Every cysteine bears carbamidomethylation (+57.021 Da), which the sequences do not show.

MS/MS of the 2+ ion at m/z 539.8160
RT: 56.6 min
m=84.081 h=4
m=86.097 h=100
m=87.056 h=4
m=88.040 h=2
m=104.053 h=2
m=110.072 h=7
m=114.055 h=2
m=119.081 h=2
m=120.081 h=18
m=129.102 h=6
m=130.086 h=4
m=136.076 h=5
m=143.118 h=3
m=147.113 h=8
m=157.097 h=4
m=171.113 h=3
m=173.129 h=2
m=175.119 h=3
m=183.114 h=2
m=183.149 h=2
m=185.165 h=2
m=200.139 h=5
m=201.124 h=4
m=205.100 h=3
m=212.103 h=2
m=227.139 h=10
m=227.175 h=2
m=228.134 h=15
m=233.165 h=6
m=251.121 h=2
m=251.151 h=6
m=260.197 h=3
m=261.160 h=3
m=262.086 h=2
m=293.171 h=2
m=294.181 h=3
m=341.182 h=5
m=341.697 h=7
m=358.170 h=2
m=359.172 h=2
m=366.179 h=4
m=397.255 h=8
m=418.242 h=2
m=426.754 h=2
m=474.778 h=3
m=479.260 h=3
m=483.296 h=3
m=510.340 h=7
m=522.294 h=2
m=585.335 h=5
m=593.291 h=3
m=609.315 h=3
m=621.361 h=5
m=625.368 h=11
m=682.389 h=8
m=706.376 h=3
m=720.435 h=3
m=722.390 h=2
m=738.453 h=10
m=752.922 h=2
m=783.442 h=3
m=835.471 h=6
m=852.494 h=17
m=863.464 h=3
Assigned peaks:
y1 +K 147.113
y2 +L 260.197
y3 +H 397.255
y4 +I 510.340
y5 +D 625.368
y6 +L 738.453
y7 +N 852.494
y7++ 426.754
y8++ +I 483.296
b1 +[Acetyl]-A 114.055
b2 +I 227.139
b3 +N 341.182
y1-H2O 129.102
y1-NH3 130.086
y6-H2O 720.435
y7-NH3 835.471
y7-NH3++ 418.242
y8-NH3++ 474.778
internal-IN-CO 200.139
internal-IN 228.134
internal-IH 251.151
internal-DIH 366.179
internal-LDIH 479.260
imm. K-NH3 84.081
imm. L/I 86.097
imm. N 87.056
imm. D 88.040
imm. H 110.072
Possible identities:
1) [Acetyl]-AINLDIHLK - confident, 99%
PTMs: acetylation on the N-terminus; Mass error: -0.7 ppm; Intensity explained: 66%; Bond coverage: 8 of 8; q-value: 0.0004; Organism: Psylliodes chrysocephalus; Residues the ladder does not order: none

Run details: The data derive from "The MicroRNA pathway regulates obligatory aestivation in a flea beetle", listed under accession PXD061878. The sample was obtained from Psylliodes chrysocephalus. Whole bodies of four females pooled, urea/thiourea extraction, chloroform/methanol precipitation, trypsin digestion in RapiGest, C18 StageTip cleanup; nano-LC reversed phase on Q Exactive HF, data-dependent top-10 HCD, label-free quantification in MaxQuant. The sample: material: whole body, adult females (pool of 4). Proteins were cut into peptides with trypsin. The spectra were recorded with HCD fragmentation.